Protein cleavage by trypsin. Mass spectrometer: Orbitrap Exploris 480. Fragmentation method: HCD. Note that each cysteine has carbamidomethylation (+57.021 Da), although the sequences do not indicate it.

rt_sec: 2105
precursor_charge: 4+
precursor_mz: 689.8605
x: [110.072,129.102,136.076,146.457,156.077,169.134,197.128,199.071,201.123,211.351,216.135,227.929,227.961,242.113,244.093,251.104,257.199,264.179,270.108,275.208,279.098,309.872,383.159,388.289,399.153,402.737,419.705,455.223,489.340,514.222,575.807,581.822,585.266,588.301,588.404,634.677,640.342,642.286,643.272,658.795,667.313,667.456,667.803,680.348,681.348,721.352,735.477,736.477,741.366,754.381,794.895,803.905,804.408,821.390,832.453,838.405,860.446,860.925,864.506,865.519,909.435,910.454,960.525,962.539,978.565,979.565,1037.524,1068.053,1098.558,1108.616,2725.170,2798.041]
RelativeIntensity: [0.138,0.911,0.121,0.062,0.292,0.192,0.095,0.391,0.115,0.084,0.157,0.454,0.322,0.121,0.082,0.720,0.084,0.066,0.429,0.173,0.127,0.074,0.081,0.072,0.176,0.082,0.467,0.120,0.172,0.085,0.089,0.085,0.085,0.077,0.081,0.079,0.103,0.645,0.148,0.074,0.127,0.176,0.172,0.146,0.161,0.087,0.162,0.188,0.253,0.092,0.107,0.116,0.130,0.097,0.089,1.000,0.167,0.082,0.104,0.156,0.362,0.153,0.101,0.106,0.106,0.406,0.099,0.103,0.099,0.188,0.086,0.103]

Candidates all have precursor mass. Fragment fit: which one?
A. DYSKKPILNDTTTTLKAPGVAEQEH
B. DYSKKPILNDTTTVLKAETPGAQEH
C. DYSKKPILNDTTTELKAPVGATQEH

Answer: C
Matches (b and y ions) = 5 for A, 6 for B and 17 for C.

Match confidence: 0.99
What each peak is:
m/z 838.405: y8
m/z 251.104: a2
m/z 642.286: y6
m/z 419.705: y8(2+)
m/z 909.435: y9
m/z 156.077: y1
m/z 741.366: y7
m/z 169.134: PV-CO internal
m/z 860.446: b15(2+)
m/z 216.135: SK internal
m/z 680.348: b12-NH3(2+)
m/z 110.072: immonium H
m/z 804.408: b14(2+) M+1
m/z 279.098: b2
m/z 136.076: immonium Y
m/z 455.223: y9(2+)
m/z 803.905: b14(2+)
m/z 794.895: b14-H2O(2+)
m/z 1068.053: y20(2+)
m/z 640.342: y12(2+)
m/z 1037.524: y10
m/z 821.390: y8-NH3
m/z 197.128: PV internal
m/z 832.453: b7
m/z 575.807: y11(2+)
m/z 514.222: y4
m/z 585.266: y5
m/z 257.199: KK internal